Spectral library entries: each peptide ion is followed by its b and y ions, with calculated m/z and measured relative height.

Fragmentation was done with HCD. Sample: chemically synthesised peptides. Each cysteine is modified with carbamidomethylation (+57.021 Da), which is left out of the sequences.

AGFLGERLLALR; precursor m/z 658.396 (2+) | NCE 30
175.119 100 y1
276.134 42 b3
288.203 16 y2
359.240 8 y3
371.258 44 y6(2+)
514.798 7 b10(2+)
585.408 7 y5
622.877 7 y11(2+)
731.383 7 b7
957.552 19 b9
1028.589 34 b10
1141.673 60 b11

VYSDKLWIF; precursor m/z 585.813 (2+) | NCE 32
166.086 100 y1
263.139 51 b2
279.170 33 y2
350.171 6 b3
446.732 4 b7(2+)
465.198 3 b4
465.250 4 y3
503.274 2 b8(2+)
593.293 11 b5
706.377 45 b6
821.456 7 y6
892.456 86 b7
908.488 70 y7
1005.540 19 b8
1071.551 19 y8

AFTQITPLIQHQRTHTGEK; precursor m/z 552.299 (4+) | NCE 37
147.113 33 y1
219.113 26 b2
320.160 6 b3
333.177 19 y3
434.225 22 y4
448.219 6 b4
478.749 7 y8(2+)
515.615 36 y13(3+)
547.279 27 y9(2+)
549.297 9 y14(3+)
571.283 10 y5
611.308 21 y10(2+)
644.346 11 b17(3+)
667.850 47 y11(2+)
672.331 8 y6
724.392 30 y12(2+)
759.404 6 b7
772.918 100 y13(2+)
823.442 29 y14(2+)
828.432 13 y7
879.984 10 y15(2+)
956.491 13 y8
1093.550 19 y9
1221.608 11 y10
1334.692 4 y11

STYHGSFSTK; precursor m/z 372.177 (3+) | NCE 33
147.113 100 y1
189.087 11 b2
248.160 23 y2
335.193 23 y3
382.190 66 y7(2+)
463.722 6 y8(2+)
482.261 12 y4
546.231 4 b5
569.293 10 y5
626.314 65 y6
763.373 20 y7

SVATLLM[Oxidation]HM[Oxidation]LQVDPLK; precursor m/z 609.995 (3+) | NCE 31
147.113 26 y1
187.108 80 b2
258.145 14 b3
260.197 5 y2
286.176 5 y5(2+)
357.250 100 y3
359.193 5 b4
472.277 18 y4
548.795 13 y9(2+)
571.345 8 y5
622.312 14 y10(2+)
678.854 26 y11(2+)
699.404 8 y6
735.396 19 y12(2+)
785.920 24 y13(2+)
821.439 70 y14(2+)
959.523 8 y8
1096.582 12 y9
1243.617 5 y10
1356.701 1 y11

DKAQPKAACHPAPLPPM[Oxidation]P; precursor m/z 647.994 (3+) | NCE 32
116.071 35 y1
244.129 3 b2
263.106 4 y2
315.166 2 b3
360.159 7 y3
443.225 5 b4
457.212 10 y4
540.278 4 b5
554.272 8 b10(2+)
602.798 3 b11(2+)
638.317 22 b12(2+)
668.373 1 b6
686.843 5 b13(2+)
739.410 1 b7
743.385 100 b14(2+)
791.912 3 b15(2+)
913.956 5 b17(2+)
913.974 5 y17(2+)
970.477 1 b9
1107.536 4 b10
1275.626 2 b12
1485.763 1 b14

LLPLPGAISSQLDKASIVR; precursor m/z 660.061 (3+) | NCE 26
175.119 1 y1
227.175 11 b2
274.187 1 y2
324.228 4 b3
337.221 1 y6(2+)
437.312 1 b4
474.303 1 y4
545.341 1 y5
602.338 1 y11(2+)
658.880 1 y12(2+)
673.436 1 y6
694.399 1 y13(2+)
722.910 3 y14(2+)
771.436 100 y15(2+)
788.462 1 y7
827.978 3 y16(2+)
876.504 57 y17(2+)
901.547 1 y8
1029.605 1 y9
1116.637 1 y10
1203.669 1 y11
1316.753 1 y12
1541.865 1 y15

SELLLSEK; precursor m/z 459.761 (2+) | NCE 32
147.113 15 y1
217.082 100 b2
276.155 13 y2
295.181 1 y5(2+)
330.166 24 b3
351.723 1 y6(2+)
363.187 58 y3
443.250 7 b4
476.271 54 y4
556.334 2 b5
589.356 51 y5
702.440 73 y6
831.482 3 y7

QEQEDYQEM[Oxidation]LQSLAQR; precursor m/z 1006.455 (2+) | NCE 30
175.119 30 y1
258.108 58 b2
303.178 41 y2
374.215 98 y3
386.167 17 b3
487.299 30 y4
515.210 10 b4
574.331 100 y5
702.389 67 y6
815.473 50 y7
962.509 56 y8
1091.551 63 y9
1219.610 52 y10
1382.673 47 y11
1497.700 31 y12
1626.743 15 y13